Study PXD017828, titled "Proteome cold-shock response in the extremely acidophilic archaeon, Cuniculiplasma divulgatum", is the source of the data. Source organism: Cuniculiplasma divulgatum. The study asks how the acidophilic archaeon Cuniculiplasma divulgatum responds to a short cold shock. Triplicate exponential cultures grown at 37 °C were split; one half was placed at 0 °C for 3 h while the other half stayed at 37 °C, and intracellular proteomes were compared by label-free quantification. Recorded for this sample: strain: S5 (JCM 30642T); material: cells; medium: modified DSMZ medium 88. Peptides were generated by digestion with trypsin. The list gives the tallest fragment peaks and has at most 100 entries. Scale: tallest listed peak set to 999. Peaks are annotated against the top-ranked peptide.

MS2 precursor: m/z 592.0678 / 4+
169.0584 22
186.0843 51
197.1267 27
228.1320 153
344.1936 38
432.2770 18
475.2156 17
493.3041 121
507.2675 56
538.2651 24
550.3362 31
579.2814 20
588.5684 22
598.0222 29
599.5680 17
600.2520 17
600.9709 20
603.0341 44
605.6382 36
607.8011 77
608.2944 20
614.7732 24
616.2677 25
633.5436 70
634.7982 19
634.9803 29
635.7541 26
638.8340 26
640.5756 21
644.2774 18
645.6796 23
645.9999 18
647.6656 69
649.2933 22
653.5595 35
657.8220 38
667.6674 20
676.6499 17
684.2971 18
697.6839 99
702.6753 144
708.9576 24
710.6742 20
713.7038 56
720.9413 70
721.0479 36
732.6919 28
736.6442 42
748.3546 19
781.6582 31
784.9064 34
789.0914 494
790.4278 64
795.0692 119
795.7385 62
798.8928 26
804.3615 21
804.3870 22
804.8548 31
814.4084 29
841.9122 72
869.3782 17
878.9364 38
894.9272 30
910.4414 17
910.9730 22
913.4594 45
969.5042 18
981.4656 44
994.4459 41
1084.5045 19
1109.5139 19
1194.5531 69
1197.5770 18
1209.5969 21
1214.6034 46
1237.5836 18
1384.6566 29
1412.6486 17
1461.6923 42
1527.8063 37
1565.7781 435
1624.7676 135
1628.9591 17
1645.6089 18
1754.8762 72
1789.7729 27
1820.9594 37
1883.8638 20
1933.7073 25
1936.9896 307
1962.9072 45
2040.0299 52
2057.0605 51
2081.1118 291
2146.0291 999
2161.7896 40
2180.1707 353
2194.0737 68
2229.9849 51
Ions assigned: 1214.6034 is y10; 607.8011 is y10^2; 1527.8063 is y13 +TLV; 1820.9594 is y16 +GHV; 910.9730 is y16^2; 2081.1118 is y18 +FL; 2180.1707 is y19 +V; 186.0843 is b2 +GQ; 644.2774 is y5-H2O; 1197.5770 is y10-NH3; 169.0584 is b2-NH3; 789.0914 is precursor^3
Matches:
- GQVFLGHVTLVPEIGREEEQK: 90%
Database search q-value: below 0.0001
Taxon: Cuniculiplasma divulgatum
Neutral mass: 2364.242 Da
Order not fixed by the main ion series: G1-Q2, F4-L5, G6-V8, T9-V11, P12-K21